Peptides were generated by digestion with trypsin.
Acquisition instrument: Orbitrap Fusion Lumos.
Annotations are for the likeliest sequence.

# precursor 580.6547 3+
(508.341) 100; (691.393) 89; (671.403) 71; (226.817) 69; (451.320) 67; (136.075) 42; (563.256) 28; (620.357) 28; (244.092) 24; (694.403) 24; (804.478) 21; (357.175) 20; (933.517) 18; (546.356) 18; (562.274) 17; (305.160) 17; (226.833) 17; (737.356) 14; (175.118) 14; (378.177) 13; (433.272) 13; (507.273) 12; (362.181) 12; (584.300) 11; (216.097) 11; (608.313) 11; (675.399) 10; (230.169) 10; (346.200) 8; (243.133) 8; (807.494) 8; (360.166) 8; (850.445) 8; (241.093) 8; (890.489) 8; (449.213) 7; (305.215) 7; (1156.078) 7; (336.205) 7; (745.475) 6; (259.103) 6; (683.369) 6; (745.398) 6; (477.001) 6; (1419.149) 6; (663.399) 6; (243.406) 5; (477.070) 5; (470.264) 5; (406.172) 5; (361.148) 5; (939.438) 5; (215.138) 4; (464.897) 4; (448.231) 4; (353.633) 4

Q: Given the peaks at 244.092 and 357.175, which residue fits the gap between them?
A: The gap equals 113.083 and corresponds to leucine or isoleucine (L/I), which has a residue mass of 113.084.

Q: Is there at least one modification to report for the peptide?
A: Yes (a TMTpro tag on K13).

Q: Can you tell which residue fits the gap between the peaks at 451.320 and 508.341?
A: The spacing comes out at 57.021. That corresponds to glycine (G), residue mass 57.021.

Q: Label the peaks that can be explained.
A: 136.075 imm(Y), 216.097 a2, 244.092 b2, 305.215 cleaved tag, 336.205 y3++, 357.175 b3, 451.320 y1, 470.264 b4, 508.341 y2, 584.300 b5, 671.403 y3, 683.369 b6, 939.438 b9-NH3

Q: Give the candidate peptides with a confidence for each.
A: NEILNVSDAIYGK[TMTpro]
Match probability: 99%
Also possible: none